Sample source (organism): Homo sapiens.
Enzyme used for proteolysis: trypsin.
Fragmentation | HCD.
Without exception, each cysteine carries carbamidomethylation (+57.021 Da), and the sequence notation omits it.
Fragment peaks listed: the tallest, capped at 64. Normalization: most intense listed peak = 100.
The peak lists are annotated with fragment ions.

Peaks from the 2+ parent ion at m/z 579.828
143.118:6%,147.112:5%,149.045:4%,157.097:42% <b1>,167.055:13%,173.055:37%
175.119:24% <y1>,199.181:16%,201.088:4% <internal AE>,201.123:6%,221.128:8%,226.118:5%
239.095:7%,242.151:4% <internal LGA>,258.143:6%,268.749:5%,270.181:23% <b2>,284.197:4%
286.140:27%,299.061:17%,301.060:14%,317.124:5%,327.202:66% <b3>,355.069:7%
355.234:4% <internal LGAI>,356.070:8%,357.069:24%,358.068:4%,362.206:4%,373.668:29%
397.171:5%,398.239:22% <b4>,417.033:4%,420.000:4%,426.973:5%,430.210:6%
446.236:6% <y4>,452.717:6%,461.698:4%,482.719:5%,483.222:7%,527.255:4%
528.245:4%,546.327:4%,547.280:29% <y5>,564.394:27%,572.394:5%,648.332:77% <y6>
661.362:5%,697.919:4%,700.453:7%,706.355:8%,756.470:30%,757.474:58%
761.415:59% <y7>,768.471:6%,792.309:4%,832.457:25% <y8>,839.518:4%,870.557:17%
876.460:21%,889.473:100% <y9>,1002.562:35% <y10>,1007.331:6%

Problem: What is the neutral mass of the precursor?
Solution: 1157.641 Da, from (m/z − 1.00728) × 2.

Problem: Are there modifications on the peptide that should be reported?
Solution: Yes, it is modified: carbamylation on the N-terminus.

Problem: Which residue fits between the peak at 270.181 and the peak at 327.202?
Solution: The interval measures 57.021 and matches glycine (G), residue mass 57.021.

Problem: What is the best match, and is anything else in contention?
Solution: (carb)-LLGAITTAAER [99%]